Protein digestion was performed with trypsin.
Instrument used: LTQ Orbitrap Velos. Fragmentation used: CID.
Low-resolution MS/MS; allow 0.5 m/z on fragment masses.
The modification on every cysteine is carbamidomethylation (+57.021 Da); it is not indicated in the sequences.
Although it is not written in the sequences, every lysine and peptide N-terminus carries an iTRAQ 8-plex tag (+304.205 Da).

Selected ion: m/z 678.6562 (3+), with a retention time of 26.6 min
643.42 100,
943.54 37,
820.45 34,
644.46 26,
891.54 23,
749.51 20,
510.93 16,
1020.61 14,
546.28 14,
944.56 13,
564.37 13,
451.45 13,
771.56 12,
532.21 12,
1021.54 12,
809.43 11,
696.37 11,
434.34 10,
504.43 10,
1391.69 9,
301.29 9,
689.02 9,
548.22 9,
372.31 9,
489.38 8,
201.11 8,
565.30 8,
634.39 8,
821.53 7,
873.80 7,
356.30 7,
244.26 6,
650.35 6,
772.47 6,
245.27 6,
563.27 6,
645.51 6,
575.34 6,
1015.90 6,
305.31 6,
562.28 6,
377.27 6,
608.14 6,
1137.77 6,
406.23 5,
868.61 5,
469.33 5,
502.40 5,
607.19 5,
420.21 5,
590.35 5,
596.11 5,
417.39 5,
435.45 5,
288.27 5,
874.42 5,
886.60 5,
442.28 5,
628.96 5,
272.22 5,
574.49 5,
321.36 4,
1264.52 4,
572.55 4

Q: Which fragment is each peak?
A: 288.27 -> y(2), 417.39 -> y(3), 643.42 -> y(5), 771.56 -> y(6), 886.60 -> y(7), 943.54 -> y(8), 572.55 -> y(10)++, 608.14 -> y(11)++, 434.34 -> b(1), 749.51 -> b(4), 820.45 -> b(5), 891.54 -> b(6), 1020.61 -> b(7), 510.93 -> b(7)++, 1391.69 -> b(11), 696.37 -> b(11)++, 809.43 -> b(13)++, 634.39 -> y(12)-H2O++, 546.28 -> y(4) or b(8)++, 644.46 -> y(5) isotope, 772.47 -> y(6) isotope, 821.53 -> b(5) isotope, 944.56 -> y(8) isotope, 1021.54 -> b(7) isotope

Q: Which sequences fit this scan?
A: EEGEAAEAGDQPEELR
Assignment confidence: firm
Not ruled out: none found